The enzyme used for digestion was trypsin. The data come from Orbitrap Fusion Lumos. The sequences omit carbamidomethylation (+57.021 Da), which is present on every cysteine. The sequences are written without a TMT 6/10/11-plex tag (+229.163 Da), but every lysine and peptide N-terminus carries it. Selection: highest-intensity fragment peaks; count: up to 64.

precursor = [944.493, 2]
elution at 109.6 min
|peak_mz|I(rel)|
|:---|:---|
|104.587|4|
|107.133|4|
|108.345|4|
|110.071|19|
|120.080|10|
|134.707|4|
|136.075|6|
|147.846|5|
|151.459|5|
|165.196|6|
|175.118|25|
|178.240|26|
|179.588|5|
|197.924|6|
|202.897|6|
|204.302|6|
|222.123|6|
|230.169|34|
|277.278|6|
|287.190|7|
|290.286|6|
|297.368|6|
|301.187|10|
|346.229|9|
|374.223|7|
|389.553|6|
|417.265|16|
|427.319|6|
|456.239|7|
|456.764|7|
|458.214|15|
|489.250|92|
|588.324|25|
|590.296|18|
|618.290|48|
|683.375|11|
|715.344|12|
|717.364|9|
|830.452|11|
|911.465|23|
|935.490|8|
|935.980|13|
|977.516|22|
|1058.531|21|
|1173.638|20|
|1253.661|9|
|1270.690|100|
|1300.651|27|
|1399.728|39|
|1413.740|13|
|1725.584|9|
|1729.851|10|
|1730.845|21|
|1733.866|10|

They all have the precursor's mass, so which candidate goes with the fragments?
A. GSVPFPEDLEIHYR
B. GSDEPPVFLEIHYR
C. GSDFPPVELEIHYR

Option: B; peptide: GSDEPPVFLEIHYR. The counts of b and y ions that match are 9 for A, 17 for B and 11 for C.

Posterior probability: 99%
Labelled peaks:
mz,ion
110.07,immonium H
120.08,immonium F
136.08,immonium Y
175.12,y1
230.17,whole tag
287.19,b1
346.23,a2
374.22,b2
458.21,y3-NH3
489.25,b3
588.32,y4
590.30,a4
618.29,b4
683.38,internal PPVFLE
715.34,b5
717.36,y5
830.45,y6
911.47,b7
935.49,precursor-H2O++
935.98,precursor-NH3++
977.52,y7
1058.53,b8
1173.64,y9
1253.66,y10-NH3
1270.69,y10
1300.65,b10
1399.73,y11
1413.74,b11